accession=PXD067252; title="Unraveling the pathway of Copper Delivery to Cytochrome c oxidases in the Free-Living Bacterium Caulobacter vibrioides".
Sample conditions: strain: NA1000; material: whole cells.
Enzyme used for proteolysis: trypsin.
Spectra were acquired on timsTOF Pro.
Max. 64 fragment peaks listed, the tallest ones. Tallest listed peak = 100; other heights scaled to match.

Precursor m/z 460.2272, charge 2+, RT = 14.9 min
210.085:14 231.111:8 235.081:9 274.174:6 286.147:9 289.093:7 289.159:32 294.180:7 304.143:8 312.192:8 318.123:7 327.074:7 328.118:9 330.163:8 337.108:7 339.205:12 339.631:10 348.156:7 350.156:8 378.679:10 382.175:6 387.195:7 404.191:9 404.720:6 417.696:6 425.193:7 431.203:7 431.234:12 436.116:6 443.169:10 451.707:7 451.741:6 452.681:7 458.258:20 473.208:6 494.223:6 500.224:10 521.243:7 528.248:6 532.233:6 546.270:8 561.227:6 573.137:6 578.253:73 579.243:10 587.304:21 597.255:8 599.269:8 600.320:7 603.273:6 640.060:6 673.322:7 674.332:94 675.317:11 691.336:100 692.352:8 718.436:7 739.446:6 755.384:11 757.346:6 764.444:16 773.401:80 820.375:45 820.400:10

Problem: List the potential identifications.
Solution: VEISSDNR, probability 99%

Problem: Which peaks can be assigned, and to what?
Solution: {"y2": 289.159, "internal-EIS": 330.163, "y3": 404.191, "precursor-NH3^2+": 451.707, "y4-H2O": 473.208, "y5-NH3": 561.227, "y5": 578.253, "y6-H2O": 673.322, "y6": 691.336, "y7": 820.375}

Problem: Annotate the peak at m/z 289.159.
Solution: That peak, m/z 289.159, is y2: the last 2 residues (NR), charge 1+.

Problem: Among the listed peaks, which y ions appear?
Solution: y2, y3, y5, y6 and y7.